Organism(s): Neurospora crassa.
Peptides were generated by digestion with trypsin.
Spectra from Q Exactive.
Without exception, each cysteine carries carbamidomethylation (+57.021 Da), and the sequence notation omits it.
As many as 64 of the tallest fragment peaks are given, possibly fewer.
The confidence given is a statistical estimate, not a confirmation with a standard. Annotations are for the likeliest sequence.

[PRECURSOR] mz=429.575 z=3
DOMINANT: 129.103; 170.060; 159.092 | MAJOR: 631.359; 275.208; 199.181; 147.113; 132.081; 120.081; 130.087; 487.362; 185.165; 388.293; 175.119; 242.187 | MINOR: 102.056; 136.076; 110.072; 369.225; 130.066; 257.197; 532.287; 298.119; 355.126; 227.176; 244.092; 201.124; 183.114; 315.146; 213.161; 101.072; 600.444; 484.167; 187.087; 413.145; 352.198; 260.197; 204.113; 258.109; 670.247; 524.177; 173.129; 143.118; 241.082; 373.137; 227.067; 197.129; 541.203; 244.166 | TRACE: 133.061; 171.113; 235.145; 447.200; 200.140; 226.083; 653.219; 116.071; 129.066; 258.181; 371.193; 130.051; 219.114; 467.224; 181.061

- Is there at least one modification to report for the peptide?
  None.

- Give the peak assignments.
  y1 +K = 147.113, y2 +K = 275.208, y3 +I = 388.293, y4 +V = 487.362, y5 +L = 600.444, b2 +WQ = 315.146, y1-H2O = 129.103, y1-NH3 = 130.087, y2-H2O = 257.197, y2-NH3 = 258.181, b2-NH3 = 298.119, b3-NH3 = 413.145, b4-NH3 = 541.203, b5-NH3 = 670.247, internal-DQE-H2O = 355.126, internal-QEL = 371.193, internal-DQE = 373.137, imm(Q) = 101.072, imm(E) = 102.056, imm(W) = 159.092

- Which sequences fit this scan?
  WQDQELVIKK
Est. probability: 0.99
Also possible: n/a

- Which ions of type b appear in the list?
  b2.

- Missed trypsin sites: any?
  1 missed, following K9.

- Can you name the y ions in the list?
  y1, y2, y3, y4 and y5.